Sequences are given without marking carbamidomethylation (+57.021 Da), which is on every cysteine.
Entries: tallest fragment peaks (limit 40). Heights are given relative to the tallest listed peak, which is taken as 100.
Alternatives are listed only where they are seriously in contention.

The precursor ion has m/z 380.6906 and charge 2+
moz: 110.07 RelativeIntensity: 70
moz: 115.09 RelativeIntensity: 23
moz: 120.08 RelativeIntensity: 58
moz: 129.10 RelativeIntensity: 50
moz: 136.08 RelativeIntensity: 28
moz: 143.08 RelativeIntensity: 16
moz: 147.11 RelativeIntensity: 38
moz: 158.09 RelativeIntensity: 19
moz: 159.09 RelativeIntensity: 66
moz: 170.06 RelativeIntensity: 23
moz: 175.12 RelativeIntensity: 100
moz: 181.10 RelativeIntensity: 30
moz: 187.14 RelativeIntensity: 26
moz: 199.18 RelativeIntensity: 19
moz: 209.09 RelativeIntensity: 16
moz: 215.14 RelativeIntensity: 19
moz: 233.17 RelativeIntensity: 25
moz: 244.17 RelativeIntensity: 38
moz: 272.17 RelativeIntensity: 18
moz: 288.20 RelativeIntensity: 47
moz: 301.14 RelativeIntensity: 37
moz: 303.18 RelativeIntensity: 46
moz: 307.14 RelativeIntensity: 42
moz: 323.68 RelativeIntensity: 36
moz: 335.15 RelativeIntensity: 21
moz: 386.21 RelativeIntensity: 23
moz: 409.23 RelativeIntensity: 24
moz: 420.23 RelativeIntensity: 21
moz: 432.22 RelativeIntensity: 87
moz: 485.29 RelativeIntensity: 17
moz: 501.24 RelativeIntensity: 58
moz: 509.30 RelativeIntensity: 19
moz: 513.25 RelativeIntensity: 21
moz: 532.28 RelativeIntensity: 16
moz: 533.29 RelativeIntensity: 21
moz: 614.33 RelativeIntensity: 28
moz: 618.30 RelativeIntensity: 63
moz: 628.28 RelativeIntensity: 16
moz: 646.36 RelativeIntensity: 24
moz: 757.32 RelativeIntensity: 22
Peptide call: AAWEAGR
Reliability: fairly high
Chemical formula: C33H49N11O10; Calculated monoisotopic mass: 759.3664 Da; Source protein: Acetyl-CoA acetyltransferase, mitochondrial (ACAT1, Q29RZ0); Protein positions: 219-225; Taxon: Bos taurus; Observed mass: 759.367 Da; Residues the ladder does not order: A5-G6
Ions assigned: {"a2": 115.09, "b2": 143.08, "y1-NH3": 158.09, "immonium W": 159.09, "y1": 175.12, "y5-NH3^2": 301.14, "y3": 303.18, "y4": 432.22, "y5": 618.30}

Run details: This one is from Bos taurus. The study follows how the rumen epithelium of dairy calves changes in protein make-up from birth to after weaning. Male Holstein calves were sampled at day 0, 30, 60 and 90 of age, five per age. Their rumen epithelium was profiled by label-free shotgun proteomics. Experimental condition: strain: Holstein; material: rumen epithelium. Enzyme: trypsin. The measurements used Q Exactive HF as the mass spectrometer and HCD for fragmentation.